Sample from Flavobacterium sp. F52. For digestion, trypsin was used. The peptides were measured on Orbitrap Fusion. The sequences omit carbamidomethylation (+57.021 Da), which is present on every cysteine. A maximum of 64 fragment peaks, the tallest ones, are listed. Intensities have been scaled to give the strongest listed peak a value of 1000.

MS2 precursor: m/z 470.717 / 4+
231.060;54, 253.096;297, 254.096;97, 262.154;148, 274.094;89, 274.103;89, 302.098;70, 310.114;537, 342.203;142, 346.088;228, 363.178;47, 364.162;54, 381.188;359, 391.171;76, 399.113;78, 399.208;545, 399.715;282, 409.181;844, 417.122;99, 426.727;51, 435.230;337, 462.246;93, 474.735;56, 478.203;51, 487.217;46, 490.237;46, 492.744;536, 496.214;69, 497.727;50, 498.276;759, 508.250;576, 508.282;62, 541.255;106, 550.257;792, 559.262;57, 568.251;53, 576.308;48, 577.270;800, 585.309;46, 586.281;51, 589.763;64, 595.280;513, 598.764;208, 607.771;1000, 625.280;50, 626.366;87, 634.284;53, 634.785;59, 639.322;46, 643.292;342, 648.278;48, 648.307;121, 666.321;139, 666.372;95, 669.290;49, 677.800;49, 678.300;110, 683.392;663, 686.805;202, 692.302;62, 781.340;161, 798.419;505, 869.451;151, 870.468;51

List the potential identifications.
1. DHGVVSADDDADGKVHSR: near certain, 99%

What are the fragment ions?
y2+ 262.154; y3+ 399.208; y4+ 498.276; y5+ 626.366; y6+ 683.392; y6++ 342.203; y7+ 798.419; y7++ 399.715; y8+ 869.451; y8++ 435.230; y9++ 492.744; y10++ 550.257; y11++ 607.771; y12++ 643.292; y13++ 686.805; b2+ 253.096; b3+ 310.114; b4+ 409.181; b5+ 508.250; b6+ 595.280; b7+ 666.321; b8+ 781.340; b8++ 391.171; y6-NH3+ 666.372; y10-H2O++ 541.255; y11-H2O++ 598.764; y12-H2O++ 634.284; y12-NH3++ 634.785; y13-H2O++ 677.800; y13-NH3++ 678.300; b5-H2O+ 490.237; b6-H2O+ 577.270; b7-H2O+ 648.307; a4+ 381.188; internal-DD 231.060; internal-SAD 274.103; internal-ADD 302.098; internal-DDD 346.088; internal-ADDD 417.122